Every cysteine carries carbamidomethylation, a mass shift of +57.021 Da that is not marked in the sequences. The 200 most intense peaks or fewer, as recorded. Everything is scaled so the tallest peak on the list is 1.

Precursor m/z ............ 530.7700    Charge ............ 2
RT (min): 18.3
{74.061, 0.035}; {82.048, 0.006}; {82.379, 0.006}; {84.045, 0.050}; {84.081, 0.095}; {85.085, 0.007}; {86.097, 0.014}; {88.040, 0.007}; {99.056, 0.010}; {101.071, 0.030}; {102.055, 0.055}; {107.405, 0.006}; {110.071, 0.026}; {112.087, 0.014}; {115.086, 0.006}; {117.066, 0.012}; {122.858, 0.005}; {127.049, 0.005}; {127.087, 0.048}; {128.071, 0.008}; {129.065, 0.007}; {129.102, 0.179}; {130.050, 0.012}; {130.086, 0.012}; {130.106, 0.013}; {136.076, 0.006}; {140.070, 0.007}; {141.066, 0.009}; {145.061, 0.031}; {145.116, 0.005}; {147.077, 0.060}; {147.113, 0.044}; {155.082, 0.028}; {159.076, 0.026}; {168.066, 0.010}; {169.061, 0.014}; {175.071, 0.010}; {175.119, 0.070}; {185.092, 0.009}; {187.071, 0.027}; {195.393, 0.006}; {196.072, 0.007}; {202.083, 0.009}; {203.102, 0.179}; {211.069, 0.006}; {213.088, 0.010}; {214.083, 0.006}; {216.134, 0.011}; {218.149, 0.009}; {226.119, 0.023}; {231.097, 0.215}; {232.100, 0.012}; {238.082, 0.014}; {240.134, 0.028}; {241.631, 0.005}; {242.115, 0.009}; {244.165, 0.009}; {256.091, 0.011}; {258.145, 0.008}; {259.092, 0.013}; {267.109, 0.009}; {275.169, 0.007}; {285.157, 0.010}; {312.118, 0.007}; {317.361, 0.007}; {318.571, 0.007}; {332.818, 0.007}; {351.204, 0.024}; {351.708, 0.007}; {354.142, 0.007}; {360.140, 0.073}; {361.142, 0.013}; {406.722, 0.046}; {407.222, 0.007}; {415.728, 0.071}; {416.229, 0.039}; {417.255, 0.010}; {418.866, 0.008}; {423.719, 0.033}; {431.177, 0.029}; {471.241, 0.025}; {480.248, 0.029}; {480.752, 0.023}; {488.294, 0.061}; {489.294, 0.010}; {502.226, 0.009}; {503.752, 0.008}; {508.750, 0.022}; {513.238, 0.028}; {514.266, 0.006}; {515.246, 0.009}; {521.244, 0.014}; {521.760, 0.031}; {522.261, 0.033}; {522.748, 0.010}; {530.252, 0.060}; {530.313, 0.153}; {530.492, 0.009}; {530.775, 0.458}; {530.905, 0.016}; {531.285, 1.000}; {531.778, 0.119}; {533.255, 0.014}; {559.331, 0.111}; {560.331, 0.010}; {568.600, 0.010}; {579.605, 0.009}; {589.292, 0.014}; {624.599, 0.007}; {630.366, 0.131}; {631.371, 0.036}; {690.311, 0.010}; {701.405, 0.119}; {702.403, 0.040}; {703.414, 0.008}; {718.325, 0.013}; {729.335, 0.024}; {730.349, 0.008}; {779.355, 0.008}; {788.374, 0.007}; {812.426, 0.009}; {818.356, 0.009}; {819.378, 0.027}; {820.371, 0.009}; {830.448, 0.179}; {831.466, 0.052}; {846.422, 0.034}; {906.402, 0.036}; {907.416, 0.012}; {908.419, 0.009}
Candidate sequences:
1. TEEAAAANKR - 90%
Modified residues: none
Chemical formula: C42H73N15O17
Calculated monoisotopic mass: 1059.5309 Da
Precursor mass error: -5.1 ppm
Bonds covered: 8 of 9
Precursor neutral mass: 1059.525 Da
Residues whose order the peaks leave open: N8-K9
Peak identities: 175.119 (y(1)) | 417.255 (y(3)) | 488.294 (y(4)) | 559.331 (y(5)) | 630.366 (y(6)) | 701.405 (y(7)) | 351.204 (y(7)++) | 830.448 (y(8)) | 415.728 (y(8)++) | 480.248 (y(9)++) | 231.097 (b(2)) | 360.140 (b(3)) | 431.177 (b(4)) | 406.722 (y(8)-H2O++) | 471.241 (y(9)-H2O++) | 213.088 (b(2)-H2O) | 74.061 (a(1)) | 203.102 (a(2)) | 522.261 (parent-NH3++) | 530.775 (parent++) | 259.092 (int EE) | 285.157 (int AAAA) | 84.045 (immonium E-H2O) | 84.081 (immonium K-NH3) | 102.055 (immonium E) | 112.087 (immonium R-NH3) | 85.085 (immonium K-NH3 isotope) | 232.100 (b(2) isotope) | 351.708 (y(7)++ isotope) | 361.142 (b(3) isotope) | 407.222 (y(8)-H2O++ isotope) | 416.229 (y(8)++ isotope) | 480.752 (y(9)++ isotope) | 489.294 (y(4) isotope) | 560.331 (y(5) isotope) | 631.371 (y(6) isotope) | 702.403 (y(7) isotope)

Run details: This sample is of Homo sapiens origin. Experimental condition: material: glioblastoma cell line cells. Peptide fragmentation: HCD.